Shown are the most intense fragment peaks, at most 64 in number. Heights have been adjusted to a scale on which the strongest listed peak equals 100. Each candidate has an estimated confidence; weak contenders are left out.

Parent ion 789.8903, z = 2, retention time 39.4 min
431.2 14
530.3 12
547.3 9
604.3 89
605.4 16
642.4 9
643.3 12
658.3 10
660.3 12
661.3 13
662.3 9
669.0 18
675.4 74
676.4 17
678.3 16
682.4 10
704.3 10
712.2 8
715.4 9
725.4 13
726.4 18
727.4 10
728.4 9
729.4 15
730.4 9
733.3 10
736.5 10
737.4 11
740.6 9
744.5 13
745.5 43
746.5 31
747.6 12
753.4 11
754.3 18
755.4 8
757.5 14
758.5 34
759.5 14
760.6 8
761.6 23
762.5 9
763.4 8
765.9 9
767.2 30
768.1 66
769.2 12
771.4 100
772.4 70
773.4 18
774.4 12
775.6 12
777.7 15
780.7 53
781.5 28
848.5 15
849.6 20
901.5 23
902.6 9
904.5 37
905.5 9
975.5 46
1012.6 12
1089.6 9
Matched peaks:
604.3  y5
675.4  y6 +A
901.5  y8 +II
1089.6  y10 +GM
669.0  y12^2 +C[Carbamidomethyl]S
547.3  b5
678.3  b6 +M
904.5  b8 +II
975.5  b9 +A
771.4  y7-NH3
660.3  b6-H2O
780.7  precursor-H2O^2
605.4  y5 iso1
676.4  y6 iso1
902.6  y8 iso1
905.5  b8 iso1
Possible sequences:
  LEC[Carbamidomethyl]SGMIIAPC[Carbamidomethyl]SLK	confident
PTMs: carbamidomethylation on C3 and carbamidomethylation on C11 | Elemental formula: C66H115N17O21S3 | Matched intensity: 40% | Observed mass: 1577.766 Da | Order not shown by the fragments: L1-E2, C3-S4, P10-K14

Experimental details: The sample: run type: standard; material: synthetic tryptic peptide pool. Instrument used: Orbitrap Fusion ETD. Fragmentation used: CID. Expect fragment mass errors of up to 0.5 m/z. Source: synthetic peptides.